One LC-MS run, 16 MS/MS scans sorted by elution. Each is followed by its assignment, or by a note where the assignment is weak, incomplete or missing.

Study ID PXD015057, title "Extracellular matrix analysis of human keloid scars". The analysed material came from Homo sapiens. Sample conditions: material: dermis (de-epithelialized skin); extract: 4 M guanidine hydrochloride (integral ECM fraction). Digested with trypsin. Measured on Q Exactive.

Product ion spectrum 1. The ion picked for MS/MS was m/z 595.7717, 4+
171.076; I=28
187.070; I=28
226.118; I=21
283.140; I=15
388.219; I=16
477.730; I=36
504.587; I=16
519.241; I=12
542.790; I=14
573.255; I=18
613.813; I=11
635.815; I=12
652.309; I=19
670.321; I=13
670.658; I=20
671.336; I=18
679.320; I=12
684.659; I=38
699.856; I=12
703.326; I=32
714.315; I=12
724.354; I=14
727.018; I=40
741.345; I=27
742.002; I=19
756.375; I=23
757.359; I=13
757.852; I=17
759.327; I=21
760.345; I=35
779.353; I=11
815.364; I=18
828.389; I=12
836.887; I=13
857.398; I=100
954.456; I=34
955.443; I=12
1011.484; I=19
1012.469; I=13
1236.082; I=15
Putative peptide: GESGNKGEP[Oxidation]GSAGPQGPPGPSGEEGK
Probability correct: 35%
Alternative assignments: other (confidence 65%)
Assignments: 519.241 -> y5, 703.326 -> y7, 760.345 -> y8, 857.398 -> y9, 954.456 -> y10, 477.730 -> y10++, 1011.484 -> y11, 187.070 -> b2, 573.255 -> b6, 759.327 -> b8, 226.118 -> AGP internal, 283.140 -> GPQ internal

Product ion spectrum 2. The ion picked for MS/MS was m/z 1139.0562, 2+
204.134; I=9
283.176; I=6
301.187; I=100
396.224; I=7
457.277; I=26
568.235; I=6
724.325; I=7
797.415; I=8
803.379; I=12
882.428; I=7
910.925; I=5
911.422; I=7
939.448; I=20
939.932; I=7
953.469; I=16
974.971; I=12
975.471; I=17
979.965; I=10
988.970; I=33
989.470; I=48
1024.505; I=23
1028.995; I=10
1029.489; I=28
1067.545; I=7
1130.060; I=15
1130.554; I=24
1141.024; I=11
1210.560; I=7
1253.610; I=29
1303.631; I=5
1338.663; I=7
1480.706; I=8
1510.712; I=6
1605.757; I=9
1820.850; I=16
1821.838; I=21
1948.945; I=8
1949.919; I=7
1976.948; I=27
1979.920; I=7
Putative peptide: GGLGSP[Oxidation]GPKGDKGEP[Oxidation]GGPGADGVPGK
Probability correct: 35%
Alternative assignments: other (confidence 65%)
Assignments: 204.134 -> y2, 301.187 -> y3, 457.277 -> y5, 797.415 -> y9, 1024.505 -> y12, 1210.560 -> y14, 1338.663 -> y15, 1510.712 -> y17, 953.469 -> y21++, 939.448 -> b11, 1067.545 -> b12, 1253.610 -> b14, 1480.706 -> b17, 1820.850 -> b21, 910.925 -> b21++, 988.970 -> b23++, 283.176 -> y3-H2O, 979.965 -> b23-H2O++, 1130.060 -> prec-H2O++, 1130.554 -> prec-NH3++, 396.224 -> P[Oxidation]GPK internal, 911.422 -> b21++ M+1, 989.470 -> b23++ M+1, 1821.838 -> b21 M+1

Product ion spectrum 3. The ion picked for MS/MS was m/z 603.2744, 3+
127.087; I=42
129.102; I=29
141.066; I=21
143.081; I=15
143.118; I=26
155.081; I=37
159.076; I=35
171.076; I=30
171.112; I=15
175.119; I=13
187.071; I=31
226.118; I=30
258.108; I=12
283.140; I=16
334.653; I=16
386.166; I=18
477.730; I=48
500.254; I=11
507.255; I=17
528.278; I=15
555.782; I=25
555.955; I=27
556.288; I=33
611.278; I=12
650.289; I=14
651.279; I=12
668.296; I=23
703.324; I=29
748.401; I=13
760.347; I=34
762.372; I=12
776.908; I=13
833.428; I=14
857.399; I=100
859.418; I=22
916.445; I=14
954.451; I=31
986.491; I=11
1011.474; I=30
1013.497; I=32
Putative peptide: GEP[Oxidation]GSAGPQGPPGPSGEEGK
Probability correct: 35%
Alternative assignments: other (confidence 65%)
Assignments: 703.324 -> y7, 760.347 -> y8, 857.399 -> y9, 954.451 -> y10, 477.730 -> y10++, 1011.474 -> y11, 187.071 -> b2, 129.102 -> y1-H2O, 651.279 -> b8-H2O, 159.076 -> a2, 226.118 -> AGP internal, 258.108 -> P[Oxidation]GS internal, 283.140 -> GPQ internal, 386.166 -> P[Oxidation]GSAG internal

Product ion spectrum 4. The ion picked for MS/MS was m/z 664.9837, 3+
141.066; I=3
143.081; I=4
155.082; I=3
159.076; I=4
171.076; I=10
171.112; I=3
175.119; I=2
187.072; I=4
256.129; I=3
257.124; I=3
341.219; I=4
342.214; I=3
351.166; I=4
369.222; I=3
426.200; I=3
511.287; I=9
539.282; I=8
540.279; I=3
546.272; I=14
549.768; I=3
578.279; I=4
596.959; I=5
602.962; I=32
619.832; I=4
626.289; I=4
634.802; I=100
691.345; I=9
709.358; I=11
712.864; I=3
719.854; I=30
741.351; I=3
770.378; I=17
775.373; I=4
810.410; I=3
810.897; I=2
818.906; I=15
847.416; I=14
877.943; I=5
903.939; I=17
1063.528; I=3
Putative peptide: GEP[Oxidation]GPTGLP[Oxidation]GPP[Oxidation]GERGGP[Oxidation]GSR
Probability correct: 70%
Alternative assignments: other (confidence 30%)
Assignments: 175.119 -> y1, 549.768 -> y11++, 578.279 -> y12++, 634.802 -> y13++, 691.345 -> y14++, 719.854 -> y15++, 770.378 -> y16++, 818.906 -> y17++, 847.416 -> y18++, 903.939 -> y19++, 602.962 -> y19+++, 187.072 -> b2, 626.289 -> y13-NH3++, 159.076 -> a2, 143.081 -> P[Oxidation]G-CO internal, 155.082 -> GP internal, 171.076 -> P[Oxidation]G internal, 171.112 -> GL internal, 256.129 -> GPT internal, 426.200 -> P[Oxidation]GPTG internal, 539.282 -> P[Oxidation]GPTGL internal

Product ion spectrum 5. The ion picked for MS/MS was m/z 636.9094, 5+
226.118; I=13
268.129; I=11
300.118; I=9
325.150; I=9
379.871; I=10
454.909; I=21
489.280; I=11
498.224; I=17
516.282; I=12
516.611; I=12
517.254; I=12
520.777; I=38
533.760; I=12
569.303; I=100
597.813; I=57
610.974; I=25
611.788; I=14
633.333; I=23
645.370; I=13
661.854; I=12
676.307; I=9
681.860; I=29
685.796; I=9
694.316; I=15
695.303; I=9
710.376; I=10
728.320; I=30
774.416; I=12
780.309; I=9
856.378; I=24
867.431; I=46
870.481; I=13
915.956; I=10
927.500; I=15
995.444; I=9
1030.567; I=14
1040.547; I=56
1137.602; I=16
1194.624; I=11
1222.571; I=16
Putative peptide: GAP[Oxidation]GEKGEGGPP[Oxidation]GVAGPP[Oxidation]GGSGPAGPP[Oxidation]GPQGVKGER
Probability correct: 30%
Alternative assignments: other (confidence 70%)
Assignments: 489.280 -> y4, 645.370 -> y6, 870.481 -> y8, 927.500 -> y9, 1040.547 -> y10, 520.777 -> y10++, 1137.602 -> y11, 569.303 -> y11++, 379.871 -> y11+++, 1194.624 -> y12, 597.813 -> y12++, 633.333 -> y13++, 681.860 -> y14++, 454.909 -> y14+++, 710.376 -> y15++, 867.431 -> y19++, 915.956 -> y20++, 610.974 -> y20+++, 856.378 -> b10, 1222.571 -> b14, 611.788 -> b14++, 226.118 -> PQ internal, 268.129 -> GPP[Oxidation] internal, 300.118 -> P[Oxidation]GE internal, 325.150 -> GGPP[Oxidation] internal

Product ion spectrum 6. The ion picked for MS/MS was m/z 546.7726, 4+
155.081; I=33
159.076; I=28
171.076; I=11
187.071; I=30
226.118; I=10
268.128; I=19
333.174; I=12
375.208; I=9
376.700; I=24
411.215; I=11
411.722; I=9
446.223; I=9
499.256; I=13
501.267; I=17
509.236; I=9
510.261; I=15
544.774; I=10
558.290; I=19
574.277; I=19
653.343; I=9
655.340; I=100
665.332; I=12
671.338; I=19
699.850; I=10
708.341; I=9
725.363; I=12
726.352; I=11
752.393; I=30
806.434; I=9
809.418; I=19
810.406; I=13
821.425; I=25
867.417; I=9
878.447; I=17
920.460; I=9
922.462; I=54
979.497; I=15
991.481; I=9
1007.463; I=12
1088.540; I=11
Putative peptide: GETGPAGRPGEVGPP[Oxidation]GPPGPAGEK
Probability correct: 40%
Alternative assignments: other (confidence 60%)
Assignments: 333.174 -> y3, 501.267 -> y5, 558.290 -> y6, 655.340 -> y7, 752.393 -> y8, 376.700 -> y8++, 809.418 -> y9, 922.462 -> y10, 510.261 -> y11++, 187.071 -> b2, 726.352 -> b8, 708.341 -> b8-H2O, 574.277 -> b13-H2O++, 159.076 -> a2, 155.081 -> GP internal, 171.076 -> P[Oxidation]G internal, 226.118 -> GPA internal, 268.128 -> GPP[Oxidation] internal, 509.236 -> PGPAGE internal

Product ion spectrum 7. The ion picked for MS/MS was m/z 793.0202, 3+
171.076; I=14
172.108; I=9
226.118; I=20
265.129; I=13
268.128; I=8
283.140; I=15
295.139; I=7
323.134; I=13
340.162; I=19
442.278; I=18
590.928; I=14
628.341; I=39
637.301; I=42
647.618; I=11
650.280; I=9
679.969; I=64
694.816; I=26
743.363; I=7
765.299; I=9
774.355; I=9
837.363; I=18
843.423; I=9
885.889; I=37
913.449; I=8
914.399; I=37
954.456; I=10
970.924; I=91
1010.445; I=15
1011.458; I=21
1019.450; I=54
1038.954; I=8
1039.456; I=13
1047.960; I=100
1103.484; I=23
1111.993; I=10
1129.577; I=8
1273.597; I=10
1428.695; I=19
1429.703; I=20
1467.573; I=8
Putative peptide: GPQGPP[Oxidation]GPP[Oxidation]GDDGMRGEDGEIGPR
Probability correct: 75%
Alternative assignments: other (confidence 25%)
Assignments: 442.278 -> y4, 628.341 -> y6, 743.363 -> y7, 1273.597 -> y12, 637.301 -> y12++, 694.816 -> y13++, 837.363 -> y16++, 885.889 -> y17++, 914.399 -> y18++, 970.924 -> y19++, 1019.450 -> y20++, 1047.960 -> y21++, 1111.993 -> y22++, 283.140 -> b3, 340.162 -> b4, 1010.445 -> y20-H2O++, 1038.954 -> y21-H2O++, 1039.456 -> y21-NH3++, 1103.484 -> y22-NH3++, 265.129 -> b3-H2O, 323.134 -> b4-NH3, 171.076 -> P[Oxidation]G internal, 226.118 -> PQ internal, 268.128 -> GPP[Oxidation] internal

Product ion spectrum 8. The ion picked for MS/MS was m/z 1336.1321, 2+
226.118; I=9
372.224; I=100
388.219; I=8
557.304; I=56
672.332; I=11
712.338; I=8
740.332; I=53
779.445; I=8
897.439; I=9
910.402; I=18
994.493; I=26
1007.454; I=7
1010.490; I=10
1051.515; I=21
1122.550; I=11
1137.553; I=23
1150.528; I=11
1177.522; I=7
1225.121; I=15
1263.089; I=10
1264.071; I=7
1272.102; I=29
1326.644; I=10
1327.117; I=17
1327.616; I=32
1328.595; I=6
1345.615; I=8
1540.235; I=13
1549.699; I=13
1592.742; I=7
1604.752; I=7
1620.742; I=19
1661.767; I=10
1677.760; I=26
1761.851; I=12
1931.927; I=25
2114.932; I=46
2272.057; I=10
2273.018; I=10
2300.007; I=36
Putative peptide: GAPGDRGEP[Oxidation]GPP[Oxidation]GPAGFAGPPGADGQPGAK
Probability correct: 75%
Alternative assignments: other (confidence 25%)
Assignments: 372.224 -> y4, 557.304 -> y6, 672.332 -> y7, 897.439 -> y10, 994.493 -> y11, 1051.515 -> y12, 1122.550 -> y13, 1326.644 -> y15, 1761.851 -> y20, 1931.927 -> y22, 1137.553 -> y25++, 1272.102 -> y28++, 226.118 -> b3, 740.332 -> b8, 910.402 -> b10, 1007.454 -> b11, 1177.522 -> b13, 1345.615 -> b15, 1549.699 -> b17, 1620.742 -> b18, 1677.760 -> b19, 2114.932 -> b24, 2300.007 -> b26, 1150.528 -> b26++, 1263.089 -> b29++, 1328.595 -> b15-NH3, 712.338 -> a8, 1592.742 -> a18, 1327.117 -> prec-H2O++, 1327.616 -> prec-NH3++

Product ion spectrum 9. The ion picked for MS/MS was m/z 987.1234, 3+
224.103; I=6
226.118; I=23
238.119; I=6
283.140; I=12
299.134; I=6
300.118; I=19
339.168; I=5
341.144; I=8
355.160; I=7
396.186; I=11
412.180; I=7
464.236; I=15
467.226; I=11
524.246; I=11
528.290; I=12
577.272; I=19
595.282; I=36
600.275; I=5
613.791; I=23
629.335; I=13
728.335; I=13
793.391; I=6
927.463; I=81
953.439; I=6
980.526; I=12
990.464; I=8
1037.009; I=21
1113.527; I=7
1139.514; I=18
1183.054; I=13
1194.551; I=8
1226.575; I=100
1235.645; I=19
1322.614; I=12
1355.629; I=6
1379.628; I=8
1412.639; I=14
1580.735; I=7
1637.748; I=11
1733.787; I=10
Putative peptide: GPP[Oxidation]GAAGAP[Oxidation]GPQGFQGPAGEP[Oxidation]GEP[Oxidation]GQTGPAGAR
Probability correct: 35%
Alternative assignments: other (confidence 65%)
Assignments: 528.290 -> y6, 629.335 -> y7, 927.463 -> y10, 464.236 -> y10++, 1113.527 -> y12, 1226.575 -> y13, 613.791 -> y13++, 1355.629 -> y14, 1412.639 -> y15, 1580.735 -> y17, 1637.748 -> y18, 396.186 -> b5, 467.226 -> b6, 524.246 -> b7, 595.282 -> b8, 990.464 -> b12, 1194.551 -> b14, 1322.614 -> b15, 1379.628 -> b16, 1733.787 -> b20, 577.272 -> b8-H2O, 226.118 -> PQ internal, 283.140 -> GPQ internal, 299.134 -> P[Oxidation]GQ internal, 300.118 -> GEP[Oxidation] internal, 339.168 -> PP[Oxidation]GA internal, 355.160 -> PAGE internal, 600.275 -> P[Oxidation]GPQGF internal

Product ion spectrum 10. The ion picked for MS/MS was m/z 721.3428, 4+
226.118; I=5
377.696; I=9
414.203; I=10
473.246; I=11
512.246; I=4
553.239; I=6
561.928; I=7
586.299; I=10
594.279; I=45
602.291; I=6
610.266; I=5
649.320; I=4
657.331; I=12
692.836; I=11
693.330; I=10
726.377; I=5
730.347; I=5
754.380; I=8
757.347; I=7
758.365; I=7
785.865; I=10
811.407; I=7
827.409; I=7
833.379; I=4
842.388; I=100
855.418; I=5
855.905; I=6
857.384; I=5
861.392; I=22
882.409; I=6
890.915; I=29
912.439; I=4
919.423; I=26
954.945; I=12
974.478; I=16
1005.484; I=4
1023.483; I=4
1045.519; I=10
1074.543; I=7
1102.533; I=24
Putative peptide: GPP[Oxidation]GPMGPPGLAGPP[Oxidation]GESGREGAPGAEGSPGR
Probability correct: 30%
Alternative assignments: other (confidence 70%)
Assignments: 473.246 -> y5, 602.291 -> y6, 730.347 -> y8, 827.409 -> y9, 414.203 -> y9++, 649.320 -> y14++, 692.836 -> y15++, 757.347 -> y16++, 785.865 -> y17++, 842.388 -> y18++, 561.928 -> y18+++, 890.915 -> y19++, 594.279 -> y19+++, 919.423 -> y20++, 954.945 -> y21++, 758.365 -> y25+++, 553.239 -> b6, 610.266 -> b7, 861.392 -> b10, 974.478 -> b11, 1045.519 -> b12, 1102.533 -> b13, 833.379 -> y18-H2O++, 882.409 -> y19-NH3++, 1074.543 -> a13, 226.118 -> AGP internal

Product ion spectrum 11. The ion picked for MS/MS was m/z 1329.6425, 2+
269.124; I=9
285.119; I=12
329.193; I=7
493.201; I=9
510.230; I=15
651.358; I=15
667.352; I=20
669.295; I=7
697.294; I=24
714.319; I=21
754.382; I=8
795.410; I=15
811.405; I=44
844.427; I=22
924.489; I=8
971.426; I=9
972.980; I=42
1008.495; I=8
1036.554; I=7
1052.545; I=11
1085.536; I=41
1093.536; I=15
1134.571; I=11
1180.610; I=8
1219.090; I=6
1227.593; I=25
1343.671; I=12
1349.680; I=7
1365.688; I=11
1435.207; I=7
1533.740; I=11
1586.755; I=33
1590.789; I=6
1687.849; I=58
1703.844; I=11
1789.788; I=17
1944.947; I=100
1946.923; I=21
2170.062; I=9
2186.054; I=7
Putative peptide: not identified

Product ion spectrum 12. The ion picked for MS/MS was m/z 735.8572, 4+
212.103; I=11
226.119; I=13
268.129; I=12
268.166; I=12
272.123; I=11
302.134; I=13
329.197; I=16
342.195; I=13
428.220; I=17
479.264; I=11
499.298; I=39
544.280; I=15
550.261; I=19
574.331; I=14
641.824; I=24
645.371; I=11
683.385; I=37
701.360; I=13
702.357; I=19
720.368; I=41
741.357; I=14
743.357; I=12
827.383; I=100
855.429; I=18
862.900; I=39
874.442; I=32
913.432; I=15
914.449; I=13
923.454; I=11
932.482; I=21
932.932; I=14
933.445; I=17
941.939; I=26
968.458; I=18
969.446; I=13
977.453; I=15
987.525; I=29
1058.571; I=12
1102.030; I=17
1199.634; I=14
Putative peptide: GPP[Oxidation]GPQGLPGLAGTAGEP[Oxidation]GRDGNPGSDGLPGR
Probability correct: 35%
Alternative assignments: other (confidence 65%)
Assignments: 329.197 -> y3, 499.298 -> y5, 701.360 -> y7, 855.429 -> y9, 428.220 -> y9++, 827.383 -> y17++, 862.900 -> y18++, 913.432 -> y19++, 941.939 -> y20++, 977.453 -> y21++, 268.129 -> b3, 550.261 -> b6, 720.368 -> b8, 874.442 -> b10, 987.525 -> b11, 1058.571 -> b12, 741.357 -> y8-NH3, 932.932 -> y20-H2O++, 968.458 -> y21-H2O++, 1102.030 -> y24-H2O++, 702.357 -> b8-H2O, 212.103 -> NP internal, 226.119 -> PQ internal, 268.166 -> GLP internal

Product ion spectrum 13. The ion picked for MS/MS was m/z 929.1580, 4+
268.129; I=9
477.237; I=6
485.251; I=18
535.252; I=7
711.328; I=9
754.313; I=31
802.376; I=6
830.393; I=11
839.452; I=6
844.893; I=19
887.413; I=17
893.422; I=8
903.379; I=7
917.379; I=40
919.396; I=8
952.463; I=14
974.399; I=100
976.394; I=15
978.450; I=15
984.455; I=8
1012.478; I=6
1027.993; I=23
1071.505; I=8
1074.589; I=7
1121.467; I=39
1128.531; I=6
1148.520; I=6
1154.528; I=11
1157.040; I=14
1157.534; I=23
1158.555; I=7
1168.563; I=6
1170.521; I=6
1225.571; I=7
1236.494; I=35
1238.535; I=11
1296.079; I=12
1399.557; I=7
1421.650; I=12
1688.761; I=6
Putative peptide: GPQGHQGPAGPP[Oxidation]GPP[Oxidation]GPP[Oxidation]GPPGVSGGGYDFGYDGDFYR
Probability correct: 30%
Alternative assignments: other (confidence 70%)
Assignments: 485.251 -> y3, 830.393 -> b9, 887.413 -> b10, 984.455 -> b11, 1154.528 -> b13, 1421.650 -> b16, 711.328 -> b16++, 1688.761 -> b19, 844.893 -> b19++, 893.422 -> b20++, 754.313 -> y6-H2O, 917.379 -> y7-H2O, 974.399 -> y8-H2O, 1121.467 -> y9-H2O, 1236.494 -> y10-H2O, 1399.557 -> y11-H2O, 268.129 -> GPP[Oxidation] internal, 535.252 -> PP[Oxidation]GPP[Oxidation]G internal

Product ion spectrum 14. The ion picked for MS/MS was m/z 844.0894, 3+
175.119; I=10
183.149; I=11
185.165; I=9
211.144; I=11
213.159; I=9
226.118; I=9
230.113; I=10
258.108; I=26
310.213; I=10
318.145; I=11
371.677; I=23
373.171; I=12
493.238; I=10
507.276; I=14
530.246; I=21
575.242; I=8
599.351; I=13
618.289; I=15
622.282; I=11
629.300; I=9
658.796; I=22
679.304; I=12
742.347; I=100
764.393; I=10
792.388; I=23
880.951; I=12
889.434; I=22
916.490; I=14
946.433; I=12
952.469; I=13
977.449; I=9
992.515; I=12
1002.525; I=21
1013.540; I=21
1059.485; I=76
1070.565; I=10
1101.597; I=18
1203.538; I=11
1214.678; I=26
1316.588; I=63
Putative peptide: IVPLPGPP[Oxidation]GAEGLP[Oxidation]GSP[Oxidation]GFP[Oxidation]GPQGDR
Probability correct: 35%
Alternative assignments: other (confidence 65%)
Assignments: 175.119 -> y1, 629.300 -> y6, 742.347 -> y7, 371.677 -> y7++, 946.433 -> y9, 1059.485 -> y10, 530.246 -> y10++, 1203.538 -> y12, 1316.588 -> y13, 658.796 -> y13++, 977.449 -> y20++, 213.159 -> b2, 310.213 -> b3, 1101.597 -> b12, 1214.678 -> b13, 185.165 -> a2, 183.149 -> PL-CO internal, 211.144 -> PL internal, 226.118 -> PQ internal, 258.108 -> GAE internal, 318.145 -> P[Oxidation]GF internal, 493.238 -> PGPP[Oxidation]GA internal, 575.242 -> P[Oxidation]GSP[Oxidation]GF internal

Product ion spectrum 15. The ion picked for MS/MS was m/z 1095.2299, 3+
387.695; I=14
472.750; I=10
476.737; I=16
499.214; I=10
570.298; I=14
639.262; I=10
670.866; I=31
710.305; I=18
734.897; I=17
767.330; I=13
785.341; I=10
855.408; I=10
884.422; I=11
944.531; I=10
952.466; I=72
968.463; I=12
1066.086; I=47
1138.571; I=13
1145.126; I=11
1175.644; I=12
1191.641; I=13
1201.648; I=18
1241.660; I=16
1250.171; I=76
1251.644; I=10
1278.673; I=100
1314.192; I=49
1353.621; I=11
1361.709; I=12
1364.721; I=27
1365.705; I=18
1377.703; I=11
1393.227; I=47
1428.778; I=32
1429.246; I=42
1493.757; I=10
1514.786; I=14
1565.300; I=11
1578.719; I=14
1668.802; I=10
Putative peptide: GPSGEAGTAGPP[Oxidation]GTPGPQGLLGAP[Oxidation]GILGLP[Oxidation]GSRGER
Probability correct: 40%
Alternative assignments: other (confidence 60%)
Assignments: 387.695 -> y7++, 472.750 -> y9++, 670.866 -> y13++, 734.897 -> y15++, 1066.086 -> y22++, 1145.126 -> y24++, 1201.648 -> y25++, 1250.171 -> y26++, 1278.673 -> y27++, 1314.192 -> y28++, 1364.721 -> y29++, 1393.227 -> y30++, 1565.300 -> y34++, 499.214 -> b6, 785.341 -> b10, 1241.660 -> y26-NH3++, 639.262 -> b8-H2O, 710.305 -> b9-H2O, 767.330 -> b10-H2O

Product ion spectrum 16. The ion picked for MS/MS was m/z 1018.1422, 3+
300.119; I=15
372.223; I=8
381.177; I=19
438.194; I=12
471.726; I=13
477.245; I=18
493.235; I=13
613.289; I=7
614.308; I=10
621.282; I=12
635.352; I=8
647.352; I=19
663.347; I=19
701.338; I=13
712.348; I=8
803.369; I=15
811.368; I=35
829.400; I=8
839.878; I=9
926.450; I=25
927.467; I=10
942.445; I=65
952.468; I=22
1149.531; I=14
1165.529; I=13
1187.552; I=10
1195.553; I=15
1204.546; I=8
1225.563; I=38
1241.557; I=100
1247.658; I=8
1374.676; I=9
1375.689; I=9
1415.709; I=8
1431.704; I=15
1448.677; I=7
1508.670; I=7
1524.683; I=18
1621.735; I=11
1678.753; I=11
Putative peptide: GLP[Oxidation]GPPGAPGPQGFQGPPGEP[Oxidation]GEP[Oxidation]GASGPMGPR
Probability correct: 10%
Alternative assignments: GLPGPP[Oxidation]GAPGPQGFQGPPGEP[Oxidation]GEP[Oxidation]GASGPMGPR (confidence 10%); GLP[Oxidation]GPPGAPGPQGFQGPP[Oxidation]GEPGEP[Oxidation]GASGPMGPR (confidence 10%); other (confidence 70%)
Same sequence; the site is what is uncertain.
Assignments (top candidate): 614.308 -> y6, 701.338 -> y7, 829.400 -> y9, 942.445 -> y10, 471.726 -> y10++, 1241.557 -> y13, 621.282 -> y13++, 1524.683 -> y16, 1621.735 -> y17, 811.368 -> y17++, 1678.753 -> y18, 839.878 -> y18++, 1195.553 -> y25++, 663.347 -> b8, 1374.676 -> b15, 1431.704 -> b16, 635.352 -> a8, 300.119 -> GEP[Oxidation] internal, 381.177 -> PPGE internal, 477.245 -> PPGAPG internal, 1375.689 -> b15 M+1